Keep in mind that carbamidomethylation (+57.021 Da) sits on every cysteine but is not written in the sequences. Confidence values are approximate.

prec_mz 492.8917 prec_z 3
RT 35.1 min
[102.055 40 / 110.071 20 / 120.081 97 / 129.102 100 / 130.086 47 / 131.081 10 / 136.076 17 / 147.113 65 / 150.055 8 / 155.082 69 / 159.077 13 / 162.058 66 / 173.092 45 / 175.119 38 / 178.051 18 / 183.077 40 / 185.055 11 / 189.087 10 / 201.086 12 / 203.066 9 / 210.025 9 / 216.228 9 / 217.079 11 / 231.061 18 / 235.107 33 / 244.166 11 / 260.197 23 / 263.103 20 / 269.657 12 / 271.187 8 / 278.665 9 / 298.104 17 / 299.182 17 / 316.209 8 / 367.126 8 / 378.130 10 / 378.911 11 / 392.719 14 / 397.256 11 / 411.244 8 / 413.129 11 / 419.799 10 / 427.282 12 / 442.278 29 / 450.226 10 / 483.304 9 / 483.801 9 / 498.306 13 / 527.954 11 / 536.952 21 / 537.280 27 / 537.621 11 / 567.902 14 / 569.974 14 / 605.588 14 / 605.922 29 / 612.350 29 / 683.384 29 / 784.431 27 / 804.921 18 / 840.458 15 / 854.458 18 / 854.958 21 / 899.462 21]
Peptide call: EADDFDTANTHLK
Probability: 99%
Molecular formula: C62H93N17O25 | Precursor mass error: +0.3 ppm | Cleavages seen: 9 of 12 | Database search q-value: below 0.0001 | Residues the ladder does not order: E1-A2, D3-F5
Marked peaks:
102.055  a1
110.071  imm(H)
120.081  imm(F)
129.102  y1-H2O
130.086  y1-NH3
147.113  y1
173.092  a2
183.077  b2-H2O
201.086  b2
203.066  int. DD-CO
231.061  int. DD
235.107  int. DF-CO
260.197  y2
263.103  int. DF
298.104  b3-H2O
378.130  int. DDF
392.719  y7^2
397.256  y3
413.129  b4-H2O
498.306  y4
612.350  y5
683.384  y6
784.431  y7
899.462  y8

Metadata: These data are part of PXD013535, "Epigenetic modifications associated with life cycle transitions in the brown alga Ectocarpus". Sample source (organism): Ectocarpus siliculosus. Peptides were produced with trypsin as the protease. Recorded with HCD fragmentation (instrument: Q Exactive HF-X).